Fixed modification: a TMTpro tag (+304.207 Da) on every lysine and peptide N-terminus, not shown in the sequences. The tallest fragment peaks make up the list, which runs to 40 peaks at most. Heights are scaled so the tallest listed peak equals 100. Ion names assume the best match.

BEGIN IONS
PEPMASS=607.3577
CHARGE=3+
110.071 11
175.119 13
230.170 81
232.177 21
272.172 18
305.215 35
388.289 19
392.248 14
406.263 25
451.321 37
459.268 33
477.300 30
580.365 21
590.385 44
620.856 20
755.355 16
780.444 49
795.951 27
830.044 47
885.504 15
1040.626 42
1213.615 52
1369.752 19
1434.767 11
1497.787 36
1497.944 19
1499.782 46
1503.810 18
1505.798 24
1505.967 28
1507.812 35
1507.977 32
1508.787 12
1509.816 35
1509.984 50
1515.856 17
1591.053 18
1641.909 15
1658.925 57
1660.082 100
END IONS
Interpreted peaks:
* 451.321 = y1 +K
* 580.365 = y2 +E
* 780.444 = y4 +AE
* 392.248 = b1 +S
* 1040.626 = b4 +KTD
* 620.856 = b6(2+) +AE
* 1369.752 = b7 +E
* 305.215 = tag ion
Possible peptides: {"SKTDAEEK": "98%"}
Modified residues: only the fixed ones
Calculated mass: 1819.0509 Da
Precursor mass error: +0.2 ppm
Cleavages seen: 4 of 7
Species: Mus musculus
Observed mass: 1819.051 Da
Order not fixed by the main ion series: K2-D4, A5-E6

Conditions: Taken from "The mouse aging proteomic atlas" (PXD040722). The sample under study is from Mus musculus. Sample conditions: strain: C57BL/6J; genotype: wild type; mixed in run: ages 6, 15, 24 and 30 months. The peptides result from digestion with trypsin. What were the spectra measured on? Orbitrap Fusion Lumos.